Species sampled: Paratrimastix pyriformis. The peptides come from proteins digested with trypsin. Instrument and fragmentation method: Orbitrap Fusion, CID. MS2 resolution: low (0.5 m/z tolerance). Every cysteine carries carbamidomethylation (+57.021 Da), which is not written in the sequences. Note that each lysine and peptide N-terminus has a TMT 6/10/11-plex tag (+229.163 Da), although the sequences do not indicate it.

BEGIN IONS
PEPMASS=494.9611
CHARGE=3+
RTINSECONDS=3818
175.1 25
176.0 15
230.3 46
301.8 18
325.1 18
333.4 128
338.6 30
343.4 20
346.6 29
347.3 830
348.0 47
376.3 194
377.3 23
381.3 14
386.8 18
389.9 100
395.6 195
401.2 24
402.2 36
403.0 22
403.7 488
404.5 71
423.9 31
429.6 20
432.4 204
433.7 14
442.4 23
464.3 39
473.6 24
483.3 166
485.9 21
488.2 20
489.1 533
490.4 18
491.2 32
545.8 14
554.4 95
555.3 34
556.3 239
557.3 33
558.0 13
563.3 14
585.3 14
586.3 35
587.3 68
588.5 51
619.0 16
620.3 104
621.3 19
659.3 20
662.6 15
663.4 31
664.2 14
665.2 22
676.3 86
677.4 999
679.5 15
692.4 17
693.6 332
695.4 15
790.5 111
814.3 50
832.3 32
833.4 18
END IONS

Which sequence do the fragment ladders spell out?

Precursor: m/z 494.9611; charge: 3+; neutral mass: 1481.861 Da.

y series | from C-terminus | start H2O + H+ (19.018):
y1 376.3: +357.3 = K(+229.16)
y2 491.2: +114.9 = D
y3 620.3: +129.1 = E
y4 677.4: +57.1 = G
y5 790.5: +113.1 = L/I
The gap from the last y ion to the whole peptide (MH+) is 692.4, which corresponds to a gap, left open

For the b series, read from the N-terminus and start from a proton (1.007):
b1 343.4: +342.4 = L/I with the terminal +229.16
b2 442.4: +99.0 = V
b3 556.3: +113.9 = N
b4 693.6: +137.3 = H

Assigned peptide IVNHLGEDK, theoretical mass 1481.861 Da. Note that the steps do not separate L from I.

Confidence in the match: 0.99
Identified fragments: b1 at 343.4, b4²⁺ at 347.3, y1 at 376.3, y1 13C at 377.3, y5²⁺ or b5-NH3²⁺ at 395.6, b5²⁺ at 403.7, b6²⁺ at 432.4, b2 at 442.4, y6²⁺ at 464.3, p-H2O³⁺ at 489.1, y2 at 491.2, b8²⁺ at 554.4, b3 at 556.3, b3 13C at 557.3, y3 at 620.3, y3 13C at 621.3, y4 at 677.4, b4 at 693.6, y5 at 790.5